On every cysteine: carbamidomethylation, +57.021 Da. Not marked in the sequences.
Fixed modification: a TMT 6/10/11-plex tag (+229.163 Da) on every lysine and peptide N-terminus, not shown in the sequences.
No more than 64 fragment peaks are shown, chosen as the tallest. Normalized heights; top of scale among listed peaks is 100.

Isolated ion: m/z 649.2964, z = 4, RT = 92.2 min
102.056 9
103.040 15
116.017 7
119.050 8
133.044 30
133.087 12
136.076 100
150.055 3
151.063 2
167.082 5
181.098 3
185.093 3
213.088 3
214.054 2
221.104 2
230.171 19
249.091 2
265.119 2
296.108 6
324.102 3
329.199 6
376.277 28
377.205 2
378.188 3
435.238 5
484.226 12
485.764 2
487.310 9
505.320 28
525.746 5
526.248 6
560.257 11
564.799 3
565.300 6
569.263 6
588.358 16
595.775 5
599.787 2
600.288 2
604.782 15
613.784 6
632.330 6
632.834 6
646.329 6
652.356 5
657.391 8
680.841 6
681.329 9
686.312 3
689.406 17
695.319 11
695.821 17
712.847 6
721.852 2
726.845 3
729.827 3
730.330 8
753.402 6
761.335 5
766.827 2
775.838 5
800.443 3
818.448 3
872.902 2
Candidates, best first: {"TTRS[Phospho]PDTSAYCYETM[Oxidation]EK": "probable", "TT[Phospho]RSPDTSAYCYETM[Oxidation]EK": "unlikely", "T[Phospho]TRSPDTSAYCYETM[Oxidation]EK": "unlikely"}
Positional isomers that this scan does not fully resolve.
Chemical formula: C100[13C]8H171N24[15N]2O41PS2; Bond coverage: 8 of 16; Source protein: Microtubule-associated protein 1B (Map1b, P14873); Residues: 2027-2043; Species: Mus musculus; Precursor neutral mass: 2593.156 Da; Order not fixed by the main ion series: T1-S4, P5-D6, T7-A9, C11-E13
Identified fragments under the best match: y1 at 376.277, y2 at 505.320, y3 at 652.356, y4 at 753.402, y4 2+ at 377.205, b4 2+ at 378.188, b6 2+ at 484.226, b9 2+ at 613.784, b10 2+ at 695.319, y2-H2O at 487.310, y3-CH4SO at 588.358, y4-CH4SO at 689.406, y5-CH4SO at 818.448, b4-H3PO4 at 657.391, b4-H3PO4 2+ at 329.199, b6-H3PO4 2+ at 435.238, b7-H3PO4 2+ at 485.764, b7-H2O 2+ at 525.746, b8-H2O 2+ at 569.263, b9-H3PO4 2+ at 564.799, b9-H2O 2+ at 604.782, b10-H3PO4 2+ at 646.329, b10-H2O 2+ at 686.312, b11-NH3 2+ at 766.827, int PD-CO at 185.093, int PD at 213.088, int TM[Oxidation] at 249.091, int YC-CO at 296.108, int YC at 324.102, imm E at 102.056, imm C(cam) at 133.044, imm Y at 136.076, cleaved tag at 230.171, b7-H2O 2+ M+1 at 526.248, b10 2+ M+1 at 695.821

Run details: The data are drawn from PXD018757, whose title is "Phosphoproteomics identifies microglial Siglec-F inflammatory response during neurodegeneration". This sample is of Mus musculus origin. Conditions of this sample: method: TMT labelled, phosphopeptide enrichment, LC-MS/MS. Digestion was done with trypsin. The fragments were produced by HCD.